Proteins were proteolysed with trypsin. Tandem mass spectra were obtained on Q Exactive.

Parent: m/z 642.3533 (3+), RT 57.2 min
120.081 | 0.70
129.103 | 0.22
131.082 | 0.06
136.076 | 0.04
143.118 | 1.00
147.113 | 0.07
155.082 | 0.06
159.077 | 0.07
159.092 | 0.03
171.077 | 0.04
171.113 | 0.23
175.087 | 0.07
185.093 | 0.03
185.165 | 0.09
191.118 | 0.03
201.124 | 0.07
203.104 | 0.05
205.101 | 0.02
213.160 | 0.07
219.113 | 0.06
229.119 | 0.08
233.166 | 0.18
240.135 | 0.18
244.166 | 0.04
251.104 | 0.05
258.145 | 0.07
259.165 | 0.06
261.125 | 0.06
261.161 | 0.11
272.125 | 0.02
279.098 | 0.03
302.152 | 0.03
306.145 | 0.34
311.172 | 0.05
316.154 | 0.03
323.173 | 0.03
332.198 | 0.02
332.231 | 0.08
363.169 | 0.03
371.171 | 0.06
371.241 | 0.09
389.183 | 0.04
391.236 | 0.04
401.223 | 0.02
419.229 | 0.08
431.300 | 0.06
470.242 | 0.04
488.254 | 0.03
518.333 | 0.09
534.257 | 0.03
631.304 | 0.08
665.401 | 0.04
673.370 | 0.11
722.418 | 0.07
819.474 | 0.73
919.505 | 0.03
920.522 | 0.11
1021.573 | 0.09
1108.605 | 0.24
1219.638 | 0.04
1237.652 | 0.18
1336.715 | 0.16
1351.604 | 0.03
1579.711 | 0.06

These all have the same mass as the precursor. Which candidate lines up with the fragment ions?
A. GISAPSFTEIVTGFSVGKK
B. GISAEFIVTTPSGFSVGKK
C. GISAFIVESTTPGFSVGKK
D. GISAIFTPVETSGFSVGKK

(C)
In terms of matched b and y ions, the counts are 8 for A, 9 for B, 14 for C and 9 for D.

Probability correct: 99%
Matched peaks: 120.081 [imm F]; 129.103 [y1-H2O]; 131.082 [int SA-CO]; 143.118 [a2]; 147.113 [y1]; 155.082 [int PG]; 159.077 [int SA]; 171.113 [b2]; 185.093 [int TT-H2O]; 185.165 [int IV-CO]; 191.118 [int AF-CO]; 201.124 [int IS]; 203.104 [int TT]; 213.160 [int IV]; 219.113 [int AF]; 229.119 [int VE]; 233.166 [int FI-CO]; 240.135 [b3-H2O]; 258.145 [b3]; 261.161 [int FI]; 302.152 [int PGF]; 306.145 [int SAF]; 311.172 [b4-H2O]; 316.154 [int VES]; 332.198 [int AFI]; 332.231 [y3]; 389.183 [int PGFS]; 419.229 [int ISAF]; 431.300 [y4]; 488.254 [int PGFSV]; 518.333 [y5]; 665.401 [y6]; 722.418 [y7]; 819.474 [y8]; 920.522 [y9]; 1021.573 [y10]; 1108.605 [y11]; 1219.638 [y12-H2O]; 1237.652 [y12]; 1336.715 [y13]